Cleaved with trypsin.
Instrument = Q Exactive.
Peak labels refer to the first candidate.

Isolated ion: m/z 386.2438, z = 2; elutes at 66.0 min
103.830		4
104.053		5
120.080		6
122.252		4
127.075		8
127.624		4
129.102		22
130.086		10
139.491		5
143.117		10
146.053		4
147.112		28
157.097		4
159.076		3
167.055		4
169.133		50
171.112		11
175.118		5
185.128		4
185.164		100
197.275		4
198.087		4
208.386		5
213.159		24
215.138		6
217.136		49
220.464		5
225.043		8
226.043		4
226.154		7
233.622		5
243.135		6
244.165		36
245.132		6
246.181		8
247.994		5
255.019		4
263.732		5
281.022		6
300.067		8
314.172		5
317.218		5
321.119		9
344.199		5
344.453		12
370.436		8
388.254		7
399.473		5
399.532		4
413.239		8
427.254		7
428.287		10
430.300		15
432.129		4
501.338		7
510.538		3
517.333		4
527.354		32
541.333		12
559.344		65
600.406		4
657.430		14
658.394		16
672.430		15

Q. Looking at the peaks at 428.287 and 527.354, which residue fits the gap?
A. The gap amounts to 99.067; the matching residue is valine (V) at residue mass 99.068.

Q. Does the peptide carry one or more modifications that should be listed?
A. Nope.

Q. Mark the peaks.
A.
147.112  y(1) +K
244.165  y(2) +P
428.287  y(4) +LA
527.354  y(5) +V
658.394  y(6) +M
245.132  b(2) +IM
344.199  b(3) +V
129.102  y(1)-18
130.086  y(1)-17
226.154  y(2)-18
217.136  a(2)
104.053  M immonium

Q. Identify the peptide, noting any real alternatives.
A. IMVLAPK
Confidence: 0.95

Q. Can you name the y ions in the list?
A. y1, y2, y4, y5 and y6.

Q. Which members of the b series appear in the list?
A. b2 and b3.

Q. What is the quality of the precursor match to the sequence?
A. Theoretical m/z 386.2435; mass error +0.8 ppm.

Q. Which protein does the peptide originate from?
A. Translation initiation factor IF-3 (infC, P0A709, Escherichia coli), residues 171 to 177.